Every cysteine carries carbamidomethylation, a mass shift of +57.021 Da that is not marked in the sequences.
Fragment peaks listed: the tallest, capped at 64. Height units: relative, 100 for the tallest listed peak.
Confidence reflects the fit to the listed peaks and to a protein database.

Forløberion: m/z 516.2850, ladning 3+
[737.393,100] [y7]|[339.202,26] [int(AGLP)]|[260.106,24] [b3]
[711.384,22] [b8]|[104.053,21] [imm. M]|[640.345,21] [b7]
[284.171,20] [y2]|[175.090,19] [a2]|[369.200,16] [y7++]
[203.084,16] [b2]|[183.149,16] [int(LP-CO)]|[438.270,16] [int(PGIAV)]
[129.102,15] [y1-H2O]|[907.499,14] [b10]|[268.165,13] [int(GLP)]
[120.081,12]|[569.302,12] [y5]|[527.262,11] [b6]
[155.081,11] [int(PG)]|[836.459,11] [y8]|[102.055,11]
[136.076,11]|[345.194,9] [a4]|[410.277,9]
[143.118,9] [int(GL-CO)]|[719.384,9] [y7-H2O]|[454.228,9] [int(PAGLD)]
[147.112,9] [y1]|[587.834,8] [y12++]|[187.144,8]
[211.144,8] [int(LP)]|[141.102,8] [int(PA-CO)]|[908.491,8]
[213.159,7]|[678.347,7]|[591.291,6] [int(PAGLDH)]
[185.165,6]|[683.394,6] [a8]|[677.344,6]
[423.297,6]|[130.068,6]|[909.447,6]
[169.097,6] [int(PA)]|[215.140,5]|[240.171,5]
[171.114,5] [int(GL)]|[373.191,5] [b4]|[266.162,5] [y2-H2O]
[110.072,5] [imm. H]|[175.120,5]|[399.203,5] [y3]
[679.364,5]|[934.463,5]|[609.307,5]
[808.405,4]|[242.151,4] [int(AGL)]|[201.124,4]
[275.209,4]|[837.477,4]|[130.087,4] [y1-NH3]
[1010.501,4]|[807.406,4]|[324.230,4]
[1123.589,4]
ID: MAGLPGIAVPAGLDHK (confidence 0.99)
Mods: none
Molecular formula: C69H115N19O19S
Error: -0.4 ppm
Bonds covered: 12 of 15
Specificity: one end was not made by the enzyme
Residues the ladder does not order: M1-A2, P5-G6, G12-L13

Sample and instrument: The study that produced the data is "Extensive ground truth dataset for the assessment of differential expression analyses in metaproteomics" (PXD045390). Protein digestion was performed with trypsin. Fragmentation was carried out by HCD, with Orbitrap Exploris 480 as the instrument.